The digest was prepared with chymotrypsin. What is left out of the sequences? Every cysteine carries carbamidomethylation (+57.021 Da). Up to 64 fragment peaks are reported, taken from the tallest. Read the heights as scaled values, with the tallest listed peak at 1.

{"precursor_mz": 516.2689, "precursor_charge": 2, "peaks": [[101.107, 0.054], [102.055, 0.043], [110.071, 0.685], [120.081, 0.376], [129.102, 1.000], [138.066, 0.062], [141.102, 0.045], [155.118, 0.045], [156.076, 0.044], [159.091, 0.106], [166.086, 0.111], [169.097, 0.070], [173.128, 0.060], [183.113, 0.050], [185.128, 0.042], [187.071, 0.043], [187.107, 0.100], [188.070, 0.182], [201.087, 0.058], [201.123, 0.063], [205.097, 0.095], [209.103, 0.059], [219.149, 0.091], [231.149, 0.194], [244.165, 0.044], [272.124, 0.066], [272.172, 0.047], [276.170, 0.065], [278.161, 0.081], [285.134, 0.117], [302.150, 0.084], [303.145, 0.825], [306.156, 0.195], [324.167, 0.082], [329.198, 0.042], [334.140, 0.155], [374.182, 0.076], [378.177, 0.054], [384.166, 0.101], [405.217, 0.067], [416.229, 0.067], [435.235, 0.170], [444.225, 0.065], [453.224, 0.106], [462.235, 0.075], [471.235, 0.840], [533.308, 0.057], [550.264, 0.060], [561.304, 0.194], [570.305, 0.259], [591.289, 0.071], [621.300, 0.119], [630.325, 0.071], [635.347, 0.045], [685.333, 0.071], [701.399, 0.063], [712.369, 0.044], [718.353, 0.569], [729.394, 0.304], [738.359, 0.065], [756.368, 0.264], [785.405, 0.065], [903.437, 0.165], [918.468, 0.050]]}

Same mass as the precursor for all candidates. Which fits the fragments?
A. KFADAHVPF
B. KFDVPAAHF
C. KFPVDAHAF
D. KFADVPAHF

Pick D, KFADVPAHF. b and y ion matches: 7 for A, 7 for B, 5 for C and 12 for D.

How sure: 99%
Marked peaks:
- 101.11: a1
- 110.07: imm H
- 120.08: imm F
- 141.10: PA-CO internal
- 166.09: y1
- 169.10: PA internal
- 187.07: AD internal
- 209.10: AH internal
- 276.17: b2
- 285.13: y2-H2O
- 303.15: y2
- 306.16: PAH internal
- 329.20: b3-H2O
- 334.14: FAD internal
- 374.18: y3
- 444.23: b4-H2O
- 453.22: y4-H2O
- 462.24: b4
- 471.24: y4
- 533.31: a5
- 561.30: b5
- 570.31: y5
- 685.33: y6
- 701.40: a7
- 712.37: b7-NH3
- 729.39: b7
- 738.36: y7-H2O
- 756.37: y7
- 903.44: y8